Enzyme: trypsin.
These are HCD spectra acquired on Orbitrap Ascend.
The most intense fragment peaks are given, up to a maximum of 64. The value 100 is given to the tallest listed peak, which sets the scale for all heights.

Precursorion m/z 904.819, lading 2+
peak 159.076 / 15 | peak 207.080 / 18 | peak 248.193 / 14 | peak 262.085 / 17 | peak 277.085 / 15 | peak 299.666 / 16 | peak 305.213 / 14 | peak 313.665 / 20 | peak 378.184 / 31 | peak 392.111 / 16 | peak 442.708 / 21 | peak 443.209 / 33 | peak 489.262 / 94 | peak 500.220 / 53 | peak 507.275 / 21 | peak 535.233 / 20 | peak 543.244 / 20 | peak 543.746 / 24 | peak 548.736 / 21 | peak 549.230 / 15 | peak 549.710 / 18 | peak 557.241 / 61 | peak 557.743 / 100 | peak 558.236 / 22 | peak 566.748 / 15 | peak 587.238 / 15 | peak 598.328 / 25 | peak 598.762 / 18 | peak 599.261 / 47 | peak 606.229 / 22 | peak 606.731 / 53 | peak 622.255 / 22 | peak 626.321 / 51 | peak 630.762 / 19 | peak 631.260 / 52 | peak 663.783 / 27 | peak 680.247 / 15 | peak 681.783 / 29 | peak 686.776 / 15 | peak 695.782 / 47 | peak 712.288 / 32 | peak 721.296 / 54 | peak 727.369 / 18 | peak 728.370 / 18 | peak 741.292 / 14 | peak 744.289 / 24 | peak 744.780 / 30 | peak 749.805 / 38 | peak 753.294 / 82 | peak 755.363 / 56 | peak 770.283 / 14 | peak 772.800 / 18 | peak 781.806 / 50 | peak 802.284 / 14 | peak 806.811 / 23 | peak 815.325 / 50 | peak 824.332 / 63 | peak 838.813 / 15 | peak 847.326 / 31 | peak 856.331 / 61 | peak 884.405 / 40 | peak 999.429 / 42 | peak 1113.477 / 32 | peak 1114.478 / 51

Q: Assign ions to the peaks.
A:
207.080 → y_2
587.238 → b_2
606.229 → b_7 2+
489.262 → b_2-H3PO4
626.321 → b_3-H3PO4
755.363 → b_4-H3PO4
884.405 → b_5-H3PO4
999.429 → b_6-H3PO4
500.220 → b_6-H3PO4 2+
1113.477 → b_7-H3PO4
557.241 → b_7-H3PO4 2+
630.762 → b_8-H3PO4 2+
392.111 → int M(ox)ED
305.213 → tag ion

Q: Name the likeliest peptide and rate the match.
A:
* (tmtpro)-S(ph)DHEEDNM(ox)EDGM [99%]

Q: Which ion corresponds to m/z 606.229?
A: m/z 606.229 is b_7 2+: the first 7 residues (SDHEEDN), charge 2+.

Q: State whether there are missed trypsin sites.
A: The peptide contains none.

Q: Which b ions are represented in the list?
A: b2 and b7.